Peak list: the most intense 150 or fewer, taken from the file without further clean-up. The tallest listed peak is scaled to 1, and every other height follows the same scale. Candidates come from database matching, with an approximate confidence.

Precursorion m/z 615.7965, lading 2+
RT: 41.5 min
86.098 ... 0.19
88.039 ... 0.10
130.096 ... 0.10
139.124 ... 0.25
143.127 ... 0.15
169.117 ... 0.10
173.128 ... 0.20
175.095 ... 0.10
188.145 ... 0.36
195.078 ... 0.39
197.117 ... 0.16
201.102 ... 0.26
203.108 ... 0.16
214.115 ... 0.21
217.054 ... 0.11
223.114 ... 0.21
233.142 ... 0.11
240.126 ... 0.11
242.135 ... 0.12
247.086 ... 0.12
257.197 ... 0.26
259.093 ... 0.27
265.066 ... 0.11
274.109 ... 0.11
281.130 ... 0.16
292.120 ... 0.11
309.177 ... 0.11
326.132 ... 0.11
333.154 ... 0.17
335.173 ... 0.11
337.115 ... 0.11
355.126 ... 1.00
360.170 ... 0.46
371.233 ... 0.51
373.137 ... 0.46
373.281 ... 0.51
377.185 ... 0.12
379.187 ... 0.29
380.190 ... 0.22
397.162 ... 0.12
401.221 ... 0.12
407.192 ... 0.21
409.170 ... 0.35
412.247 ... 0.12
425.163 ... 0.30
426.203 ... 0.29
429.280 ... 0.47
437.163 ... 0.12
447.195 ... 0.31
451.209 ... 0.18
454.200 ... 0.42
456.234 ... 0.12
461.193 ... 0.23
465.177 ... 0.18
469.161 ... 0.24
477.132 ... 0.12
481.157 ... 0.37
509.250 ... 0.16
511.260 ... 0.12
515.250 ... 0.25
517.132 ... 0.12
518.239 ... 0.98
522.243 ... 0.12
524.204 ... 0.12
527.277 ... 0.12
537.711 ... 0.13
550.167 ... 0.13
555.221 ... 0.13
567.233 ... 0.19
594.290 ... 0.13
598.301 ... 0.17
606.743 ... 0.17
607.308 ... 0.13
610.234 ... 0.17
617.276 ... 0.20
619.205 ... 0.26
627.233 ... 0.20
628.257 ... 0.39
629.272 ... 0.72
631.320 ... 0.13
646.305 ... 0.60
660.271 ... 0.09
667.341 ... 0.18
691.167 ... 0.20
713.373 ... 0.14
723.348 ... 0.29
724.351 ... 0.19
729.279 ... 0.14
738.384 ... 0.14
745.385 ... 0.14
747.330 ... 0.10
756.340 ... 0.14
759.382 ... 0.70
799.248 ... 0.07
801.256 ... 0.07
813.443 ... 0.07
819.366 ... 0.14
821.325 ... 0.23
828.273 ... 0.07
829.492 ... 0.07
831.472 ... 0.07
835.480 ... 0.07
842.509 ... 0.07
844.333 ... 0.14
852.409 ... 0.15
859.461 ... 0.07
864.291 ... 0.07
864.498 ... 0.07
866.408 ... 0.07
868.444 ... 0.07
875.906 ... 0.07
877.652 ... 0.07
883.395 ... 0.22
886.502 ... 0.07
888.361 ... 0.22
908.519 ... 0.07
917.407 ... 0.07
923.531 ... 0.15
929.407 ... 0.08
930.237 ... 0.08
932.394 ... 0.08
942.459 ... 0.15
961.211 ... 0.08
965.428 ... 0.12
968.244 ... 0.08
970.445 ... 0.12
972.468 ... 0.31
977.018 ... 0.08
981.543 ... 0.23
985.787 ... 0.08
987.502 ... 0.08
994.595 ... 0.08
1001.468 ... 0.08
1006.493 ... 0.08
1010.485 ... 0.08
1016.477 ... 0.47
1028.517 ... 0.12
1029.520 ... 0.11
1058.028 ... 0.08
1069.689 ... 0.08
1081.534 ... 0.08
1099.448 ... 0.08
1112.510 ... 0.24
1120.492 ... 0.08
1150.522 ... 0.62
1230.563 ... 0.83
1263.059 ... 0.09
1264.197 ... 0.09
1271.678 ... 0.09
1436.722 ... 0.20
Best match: EENVLQASHGF, 0.99
Modifications: none; Mass error: +8.8 ppm; Matched intensity: 21%; Cleavages seen: 7 of 10; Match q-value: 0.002; From protein: Endoplasmic reticulum metallopeptidase 1 (ERMP1, Q7Z2K6); Protein positions: 251-261; Protein's organism: Homo sapiens; Neutral mass: 1229.578 Da; Stretches of unproven order: H9-F11
Fragment matches:
- y3, 360.17
- y4, 447.20
- y5, 518.24
- y6, 646.31
- y7, 759.38
- b2, 259.09
- b3, 373.14
- y6-NH3, 629.27
- b3-H2O, 355.13
- b4-H2O, 454.20
- imm(L/I), 86.10

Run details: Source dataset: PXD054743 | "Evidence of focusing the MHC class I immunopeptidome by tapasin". Sample from Homo sapiens. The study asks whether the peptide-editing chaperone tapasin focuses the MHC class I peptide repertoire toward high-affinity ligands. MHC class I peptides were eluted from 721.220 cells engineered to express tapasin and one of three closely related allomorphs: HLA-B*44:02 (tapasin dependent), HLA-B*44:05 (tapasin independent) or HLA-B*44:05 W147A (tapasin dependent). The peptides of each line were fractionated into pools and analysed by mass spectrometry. Non-denaturing cell lysis, MHC class I immunoaffinity purification with pan-HLA class I antibody W6/32, acid elution of peptides, fractionation into 9 peptide pools per line; DDA on a SCIEX TripleTOF 5600+. The spectra come from peptides that were not subjected to protease digestion. MS used: TripleTOF 5600.